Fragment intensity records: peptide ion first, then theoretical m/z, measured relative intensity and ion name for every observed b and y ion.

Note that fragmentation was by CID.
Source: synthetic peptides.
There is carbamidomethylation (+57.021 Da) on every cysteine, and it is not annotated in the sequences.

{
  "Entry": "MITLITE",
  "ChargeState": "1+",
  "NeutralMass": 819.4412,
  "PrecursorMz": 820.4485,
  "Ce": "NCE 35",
  "peaks": {"245.132": [200, "b2"], "249.108": [200, "y2"], "346.180": [800, "b3"], "362.192": [200, "y3"], "459.264": [5200, "b4"], "475.276": [400, "y4"], "572.348": [9999, "b5"], "576.324": [900, "y5"], "673.395": [4499, "b6"], "689.408": [400, "y6"]}
}

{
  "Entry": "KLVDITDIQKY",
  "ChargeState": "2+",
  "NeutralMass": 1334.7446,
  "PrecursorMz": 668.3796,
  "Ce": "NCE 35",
  "peaks": {"242.186": [600, "b2"], "310.176": [2600, "y2"], "335.710": [100, "b6 2+"], "341.255": [700, "b3"], "438.235": [800, "y3"], "449.766": [100, "b8 2+"], "456.282": [2099, "b4"], "498.256": [200, "y8 2+"], "513.795": [500, "b9 2+"], "547.790": [300, "y9 2+"], "551.319": [3300, "y4"], "569.366": [4399, "b5"], "577.843": [7997, "b10 2+"], "604.332": [300, "y10 2+"], "767.393": [2800, "y6"], "785.440": [4799, "b7"], "880.477": [3200, "y7"], "898.524": [3300, "b8"], "995.504": [2700, "y8"], "1026.583": [9999, "b9"], "1094.573": [3300, "y9"], "1154.678": [1600, "b10"], "1207.657": [2400, "y10"]}
}

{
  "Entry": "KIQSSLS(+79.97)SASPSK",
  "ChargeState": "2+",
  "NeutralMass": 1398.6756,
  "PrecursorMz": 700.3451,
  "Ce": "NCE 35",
  "peaks": {"234.145": [1591, "y2"], "242.186": [1591, "b2"], "329.200": [1250, "b6 2+"], "331.198": [9999, "y3"], "370.245": [2386, "b3"], "372.152": [796, "y7 2+"], "412.699": [455, "b7 2+"], "418.230": [5793, "y4"], "456.215": [909, "b8 2+"], "457.277": [1364, "b4"], "472.210": [2841, "y9 2+"], "489.267": [2272, "y5"], "515.726": [1250, "y10 2+"], "535.250": [455, "b10 2+"], "544.309": [2046, "b5"], "576.299": [5227, "y6"], "579.756": [909, "y11 2+"], "583.776": [2272, "b11 2+"], "627.292": [2841, "b12 2+"], "636.298": [5568, "y12 2+"], "657.393": [5455, "b6"], "743.297": [3751, "y7"], "856.381": [568, "y8"], "911.423": [796, "b8"], "943.413": [1477, "y9"], "982.461": [2272, "b9"], "1030.445": [6703, "y10"], "1069.493": [6137, "b10"], "1158.504": [227, "y11"], "1166.545": [341, "b11"], "1253.577": [1819, "b12"], "1271.588": [3296, "y12"]}
}

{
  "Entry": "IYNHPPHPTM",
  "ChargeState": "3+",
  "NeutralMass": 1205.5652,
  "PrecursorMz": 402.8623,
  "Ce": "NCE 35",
  "peaks": {"150.058": [1100, "y1"], "251.106": [200, "y2"], "264.632": [600, "b4 2+"], "277.155": [1400, "b2"], "340.165": [2600, "y6 2+"], "348.159": [2500, "y3"], "361.685": [300, "b6 2+"], "391.198": [1100, "b3"], "408.695": [300, "y7 2+"], "430.214": [3899, "b7 2+"], "465.716": [5698, "y8 2+"], "478.741": [200, "b8 2+"], "528.257": [1000, "b4"], "529.264": [5400, "b9 2+"], "547.248": [9999, "y9 2+"], "582.270": [200, "y5"], "679.323": [1100, "y6"]}
}

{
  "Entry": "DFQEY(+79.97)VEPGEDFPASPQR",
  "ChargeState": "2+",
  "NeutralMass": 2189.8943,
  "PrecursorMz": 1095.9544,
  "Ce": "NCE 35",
  "peaks": {"391.161": [200, "b3"], "400.230": [500, "y3"], "487.262": [500, "y4"], "520.204": [300, "b4"], "523.749": [100, "y9 2+"], "552.259": [100, "y10 2+"], "558.299": [100, "y5"], "600.786": [300, "y11 2+"], "655.352": [2400, "y6"], "714.841": [300, "y13 2+"], "763.233": [1200, "b5"], "802.421": [900, "y7"], "836.356": [300, "y14 2+"], "862.302": [1800, "b6"], "900.877": [300, "y15 2+"], "917.448": [1100, "y8"], "964.907": [600, "y16 2+"], "991.344": [6098, "b7"], "1038.441": [1400, "y17 2+"], "1046.490": [7201, "y9"], "1088.397": [100, "b8"], "1103.512": [200, "y10"], "1145.419": [200, "b9"], "1200.564": [9999, "y11"], "1274.461": [500, "b10"], "1329.607": [2300, "y12"], "1389.488": [800, "b11"], "1428.675": [800, "y13"], "1536.557": [1899, "b12"], "1671.705": [300, "y14"], "1704.646": [600, "b14"], "1791.679": [500, "b15"], "1800.748": [200, "y15"], "1928.806": [100, "y16"]}
}

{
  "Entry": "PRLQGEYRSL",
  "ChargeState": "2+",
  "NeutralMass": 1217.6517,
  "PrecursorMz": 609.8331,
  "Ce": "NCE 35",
  "peaks": {"219.134": [357, "y2"], "254.161": [1428, "b2"], "367.245": [536, "b3"], "375.235": [179, "y3"], "422.719": [357, "b7 2+"], "426.714": [357, "y7 2+"], "483.256": [357, "y8 2+"], "495.304": [1250, "b4"], "500.770": [5537, "b8 2+"], "538.298": [9999, "y4"], "544.286": [5356, "b9 2+"], "552.325": [2142, "b5"], "561.307": [893, "y9 2+"], "667.341": [179, "y5"], "681.368": [9818, "b6"], "724.362": [1428, "y6"], "844.431": [1250, "b7"], "852.421": [1250, "y7"], "965.505": [2856, "y8"]}
}

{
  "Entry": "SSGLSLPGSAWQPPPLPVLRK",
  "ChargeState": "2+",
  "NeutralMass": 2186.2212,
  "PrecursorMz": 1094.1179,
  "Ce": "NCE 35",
  "peaks": {"545.293": [200, "b6"], "612.419": [600, "y5"], "699.367": [200, "b8"], "701.422": [100, "y12 2+"], "744.938": [100, "y13 2+"], "773.449": [200, "y14 2+"], "786.399": [100, "b9"], "822.556": [2700, "y7"], "857.436": [300, "b10"], "878.517": [500, "y16 2+"], "919.609": [1200, "y8"], "922.033": [500, "y17 2+"], "978.575": [300, "y18 2+"], "1007.086": [500, "y19 2+"], "1016.661": [9999, "y9"], "1021.065": [600, "b20 2+"], "1043.516": [400, "b11"], "1050.602": [300, "y20 2+"], "1144.720": [1000, "y10"], "1171.574": [1100, "b12"], "1268.627": [200, "b13"], "1330.799": [900, "y11"], "1365.680": [200, "b14"], "1401.837": [500, "y12"], "1488.869": [300, "y13"], "1545.890": [500, "y14"], "1575.817": [300, "b16"], "1642.943": [4399, "y15"], "1756.027": [200, "y16"]}
}

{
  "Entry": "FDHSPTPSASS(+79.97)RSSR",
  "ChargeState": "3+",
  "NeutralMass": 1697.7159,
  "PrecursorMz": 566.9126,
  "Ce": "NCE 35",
  "peaks": {"175.119": [345, "y1"], "244.100": [172, "b4 2+"], "253.146": [1379, "y4 2+"], "262.151": [345, "y2"], "263.103": [345, "b2"], "343.151": [172, "b6 2+"], "349.183": [517, "y3"], "380.161": [172, "y6 2+"], "400.162": [3274, "b3"], "415.679": [172, "y7 2+"], "435.193": [1207, "b8 2+"], "459.195": [1379, "y8 2+"], "470.712": [862, "b9 2+"], "487.194": [5345, "b4"], "505.284": [690, "y4"], "507.722": [6548, "y9 2+"], "514.228": [1379, "b10 2+"], "558.246": [9999, "y10 2+"], "584.246": [345, "b5"], "597.727": [3447, "b11 2+"], "606.772": [8274, "y11 2+"], "650.288": [6035, "y12 2+"], "672.282": [172, "y5"], "675.777": [345, "b12 2+"], "685.294": [517, "b6"], "718.818": [690, "y13 2+"], "719.293": [1207, "b13 2+"], "759.315": [517, "y6"], "762.809": [345, "b14 2+"], "776.331": [517, "y14 2+"], "830.352": [172, "y7"], "917.384": [172, "y8"], "1014.436": [172, "y9"]}
}

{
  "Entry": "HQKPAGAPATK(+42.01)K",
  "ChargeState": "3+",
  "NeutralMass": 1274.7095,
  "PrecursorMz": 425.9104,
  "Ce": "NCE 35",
  "peaks": {"147.113": [200, "y1"], "245.155": [300, "y4 2+"], "266.125": [600, "b2"], "281.658": [400, "b5 2+"], "293.682": [9999, "y5 2+"], "310.169": [200, "b6 2+"], "317.218": [500, "y2"], "329.200": [900, "y6 2+"], "345.688": [6298, "b7 2+"], "393.229": [100, "y8 2+"], "394.220": [1100, "b3"], "418.266": [1300, "y3"], "441.756": [400, "y9 2+"], "489.303": [1700, "y4"], "491.272": [200, "b4"], "505.803": [900, "y10 2+"], "562.310": [800, "b5"], "565.309": [900, "b11 2+"], "569.833": [1000, "y11 2+"], "586.356": [7201, "y5"], "619.331": [300, "b6"], "657.393": [300, "y6"], "690.368": [2700, "b7"], "714.414": [500, "y7"], "785.452": [100, "y8"], "882.504": [400, "y9"]}
}

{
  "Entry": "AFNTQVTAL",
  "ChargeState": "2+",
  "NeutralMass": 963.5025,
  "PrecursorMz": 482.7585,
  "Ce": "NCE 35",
  "peaks": {"203.139": [1899, "y2"], "219.113": [300, "b2"], "304.187": [5800, "y3"], "333.156": [500, "b3"], "403.255": [9999, "y4"], "434.203": [1999, "b4"], "531.314": [1600, "y5"], "562.262": [8197, "b5"], "632.361": [900, "y6"], "661.330": [8398, "b6"], "746.404": [400, "y7"], "762.378": [2300, "b7"], "833.415": [4499, "b8"]}
}

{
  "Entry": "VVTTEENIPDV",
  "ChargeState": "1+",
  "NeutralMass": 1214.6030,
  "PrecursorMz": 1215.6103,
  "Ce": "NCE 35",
  "peaks": {"659.325": [200, "b6"], "686.336": [200, "y6"], "773.368": [600, "b7"], "886.452": [9999, "b8"], "1098.531": [100, "b10"]}
}

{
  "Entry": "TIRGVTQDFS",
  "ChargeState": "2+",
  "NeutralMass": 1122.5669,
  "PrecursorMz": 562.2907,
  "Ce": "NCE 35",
  "peaks": {"215.139": [200, "b2"], "253.118": [700, "y2"], "368.145": [200, "y3"], "371.240": [700, "b3"], "378.722": [100, "b7 2+"], "428.262": [200, "b4"], "436.235": [1500, "b8 2+"], "455.225": [300, "y8 2+"], "496.204": [6601, "y4"], "509.769": [9999, "b9 2+"], "511.767": [300, "y9 2+"], "527.330": [3200, "b5"], "597.251": [1000, "y5"], "628.378": [700, "b6"], "753.341": [500, "y7"], "756.436": [1500, "b7"], "871.463": [2400, "b8"], "909.442": [700, "y8"], "1018.532": [300, "b9"]}
}

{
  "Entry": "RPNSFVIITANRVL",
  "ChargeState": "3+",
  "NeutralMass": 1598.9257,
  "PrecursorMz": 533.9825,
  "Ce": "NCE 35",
  "peaks": {"184.606": [200, "b3 2+"], "231.170": [200, "y2"], "337.203": [600, "y6 2+"], "351.190": [400, "b6 2+"], "387.271": [300, "y3"], "393.745": [800, "y7 2+"], "407.732": [1100, "b7 2+"], "450.287": [400, "y8 2+"], "455.236": [200, "b4"], "464.274": [2900, "b8 2+"], "499.821": [600, "y9 2+"], "501.314": [2300, "y4"], "514.798": [4199, "b9 2+"], "550.317": [700, "b10 2+"], "572.352": [1500, "y5"], "573.356": [1100, "y10 2+"], "602.305": [500, "b5"], "607.338": [500, "b11 2+"], "616.872": [200, "y11 2+"], "673.399": [2300, "y6"], "685.389": [3899, "b12 2+"], "701.373": [1100, "b6"], "722.420": [300, "y13 2+"], "734.923": [9999, "b13 2+"], "786.483": [400, "y7"], "814.457": [1200, "b7"], "927.541": [300, "b8"]}
}